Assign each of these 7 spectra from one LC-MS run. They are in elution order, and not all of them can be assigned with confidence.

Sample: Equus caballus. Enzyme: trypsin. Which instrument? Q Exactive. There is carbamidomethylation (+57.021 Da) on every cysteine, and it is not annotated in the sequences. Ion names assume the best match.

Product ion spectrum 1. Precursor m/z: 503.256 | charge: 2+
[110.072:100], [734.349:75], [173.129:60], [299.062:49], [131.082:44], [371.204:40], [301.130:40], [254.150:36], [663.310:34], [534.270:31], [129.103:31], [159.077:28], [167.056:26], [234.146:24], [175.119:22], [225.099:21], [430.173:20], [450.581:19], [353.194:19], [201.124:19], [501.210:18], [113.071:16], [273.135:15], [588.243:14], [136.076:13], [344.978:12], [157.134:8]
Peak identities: 175.119 -> y(1) +R; 534.270 -> y(4) +DFP; 663.310 -> y(5) +E; 734.349 -> b(6)
Proposed peptide: KVDEDFPR (very likely, 95%)
Chemical formula: C44H68N12O15; Intensity explained: 19%; Cleavages seen: 4 of 7; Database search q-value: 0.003

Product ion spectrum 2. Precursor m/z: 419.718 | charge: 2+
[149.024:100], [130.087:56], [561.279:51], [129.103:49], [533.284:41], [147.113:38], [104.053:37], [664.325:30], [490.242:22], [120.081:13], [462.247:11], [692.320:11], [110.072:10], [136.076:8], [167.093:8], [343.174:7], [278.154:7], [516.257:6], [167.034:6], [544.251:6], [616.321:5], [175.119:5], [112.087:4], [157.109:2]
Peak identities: 147.113 -> y(1) +K; 278.154 -> y(2) +M; 343.174 -> b(3) +REG; 490.242 -> b(4) +F; 561.279 -> b(5) +A; 692.320 -> b(6) +M; 129.103 -> y(1)-18; 130.087 -> y(1)-17; 544.251 -> b(5)-17; 462.247 -> a(4); 533.284 -> a(5); 664.325 -> a(6); 104.053 -> imm. M; 112.087 -> imm. R-17; 120.081 -> imm. F
Proposed peptide: REGFAMK (near certain, 98%)
Chemical formula: C36H59N11O10S; Intensity explained: 72%; Cleavages seen: 4 of 6; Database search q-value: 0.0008

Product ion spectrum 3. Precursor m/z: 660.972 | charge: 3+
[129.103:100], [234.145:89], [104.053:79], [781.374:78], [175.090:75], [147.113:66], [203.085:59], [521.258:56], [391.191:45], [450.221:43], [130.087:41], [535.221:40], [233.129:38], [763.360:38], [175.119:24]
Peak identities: 147.113 -> y(1) +K; 234.145 -> y(2) +S; 450.221 -> y(4) +SE; 521.258 -> y(5) +A; 781.374 -> y(7) +PY; 391.191 -> y(7)^2; 203.085 -> b(2) +MA; 129.103 -> y(1)-18; 130.087 -> y(1)-17; 763.360 -> y(7)-18; 535.221 -> b(9)-18^2; 175.090 -> a(2); 104.053 -> imm. M
Proposed peptide: MATQHRDCSLPYASESK (very likely, 90%)
Chemical formula: C81H129N25O29S2; Intensity explained: 93%; Cleavages seen: 6 of 16; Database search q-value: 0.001

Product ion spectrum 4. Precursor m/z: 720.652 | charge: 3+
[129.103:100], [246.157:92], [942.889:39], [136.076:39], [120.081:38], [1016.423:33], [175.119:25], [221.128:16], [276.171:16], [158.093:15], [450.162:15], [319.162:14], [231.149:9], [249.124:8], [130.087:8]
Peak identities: 175.119 -> y(1) +R; 246.157 -> y(2) +A; 942.889 -> y(15)^2; 1016.423 -> y(16)^2 +F; 276.171 -> b(2) +KF; 158.093 -> y(1)-17; 221.128 -> int(FT-28); 249.124 -> int(FT); 120.081 -> imm. F
Proposed peptide: KFTFEEAEEECENRDAR (very likely, 90%)
Chemical formula: C89H134N26O35S; Intensity explained: 61%; Cleavages seen: 4 of 16; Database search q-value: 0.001

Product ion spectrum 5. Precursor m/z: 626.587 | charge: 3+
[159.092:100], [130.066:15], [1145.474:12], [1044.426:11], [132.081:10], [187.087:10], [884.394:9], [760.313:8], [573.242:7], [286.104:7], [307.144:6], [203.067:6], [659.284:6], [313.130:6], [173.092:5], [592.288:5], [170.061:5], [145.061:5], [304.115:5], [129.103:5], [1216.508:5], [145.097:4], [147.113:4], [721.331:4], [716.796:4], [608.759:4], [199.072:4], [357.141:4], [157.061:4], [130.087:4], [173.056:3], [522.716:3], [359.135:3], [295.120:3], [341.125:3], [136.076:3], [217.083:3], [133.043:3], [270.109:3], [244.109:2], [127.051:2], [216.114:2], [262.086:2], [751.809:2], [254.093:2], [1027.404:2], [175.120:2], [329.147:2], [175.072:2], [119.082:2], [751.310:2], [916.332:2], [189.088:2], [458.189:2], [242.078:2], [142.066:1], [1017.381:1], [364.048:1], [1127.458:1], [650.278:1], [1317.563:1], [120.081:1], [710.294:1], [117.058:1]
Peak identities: 147.113 -> y(1) +K; 307.144 -> y(2) +C; 592.288 -> y(4) +RE; 721.331 -> y(5) +E; 884.394 -> y(6) +Y; 1044.426 -> y(7) +C; 522.716 -> y(7)^2; 1145.474 -> y(8) +T; 573.242 -> y(8)^2; 1216.508 -> y(9) +A; 608.759 -> y(9)^2; 1317.563 -> y(10) +T; 659.284 -> y(10)^2; 716.796 -> y(11)^2 +D; 760.313 -> y(12)^2 +S; 173.056 -> b(2) +DG; 359.135 -> b(3) +W; 129.103 -> y(1)-18; 130.087 -> y(1)-17; 1027.404 -> y(7)-17; 1127.458 -> y(8)-18; 650.278 -> y(10)-18^2; 751.310 -> y(12)-18^2; 341.125 -> b(3)-18; 145.061 -> a(2); 145.097 -> int(TA-28); 173.092 -> int(TA); 175.072 -> int(SD-28); 189.088 -> int(DT-28); 199.072 -> int(DT-18); 203.067 -> int(SD); 216.114 -> int(GW-28); 217.083 -> int(DT); 244.109 -> int(GW); 262.086 -> int(TC); 286.104 -> int(SDT-18); 304.115 -> int(SDT); 133.043 -> imm. C(cam); 136.076 -> imm. Y; 159.092 -> imm. W; 751.809 -> y(12)-18^2 M+1
Proposed peptide: DGWSDTATCYERECK (near certain, 99%)
Chemical formula: C76H112N22O30S2; Intensity explained: 77%; Cleavages seen: 12 of 14; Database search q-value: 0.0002

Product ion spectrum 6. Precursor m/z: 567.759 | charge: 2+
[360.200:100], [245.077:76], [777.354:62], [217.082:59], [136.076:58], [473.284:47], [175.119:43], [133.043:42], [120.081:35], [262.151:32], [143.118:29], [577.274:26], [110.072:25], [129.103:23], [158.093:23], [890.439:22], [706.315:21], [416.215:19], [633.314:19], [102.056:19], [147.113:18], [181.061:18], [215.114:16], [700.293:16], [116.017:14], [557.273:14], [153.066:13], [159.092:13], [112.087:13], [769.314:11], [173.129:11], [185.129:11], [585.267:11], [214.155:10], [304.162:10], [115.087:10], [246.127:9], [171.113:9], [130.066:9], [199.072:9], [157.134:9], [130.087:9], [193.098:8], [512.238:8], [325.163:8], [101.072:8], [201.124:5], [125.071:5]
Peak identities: 175.119 -> y(1) +R; 262.151 -> y(2) +S; 577.274 -> y(4) +WE; 706.315 -> y(5) +E; 777.354 -> y(6) +A; 890.439 -> y(7) +I; 245.077 -> b(2) +DE; 158.093 -> y(1)-17; 217.082 -> a(2); 102.056 -> imm. E; 112.087 -> imm. R-17; 159.092 -> imm. W
Proposed peptide: DEIAEWESR (near certain, 99%)
Chemical formula: C48H71N13O19; Intensity explained: 38%; Cleavages seen: 6 of 8; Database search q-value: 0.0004

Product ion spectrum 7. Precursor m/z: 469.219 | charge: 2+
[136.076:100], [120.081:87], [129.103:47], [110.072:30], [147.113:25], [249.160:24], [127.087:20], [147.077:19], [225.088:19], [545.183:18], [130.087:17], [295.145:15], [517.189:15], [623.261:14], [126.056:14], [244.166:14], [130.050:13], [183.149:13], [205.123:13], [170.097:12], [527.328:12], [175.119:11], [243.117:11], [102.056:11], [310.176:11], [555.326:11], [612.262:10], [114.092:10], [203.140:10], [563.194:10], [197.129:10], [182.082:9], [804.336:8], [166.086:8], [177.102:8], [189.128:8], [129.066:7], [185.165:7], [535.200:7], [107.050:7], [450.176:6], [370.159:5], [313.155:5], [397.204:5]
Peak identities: none made
Proposed peptide: unidentified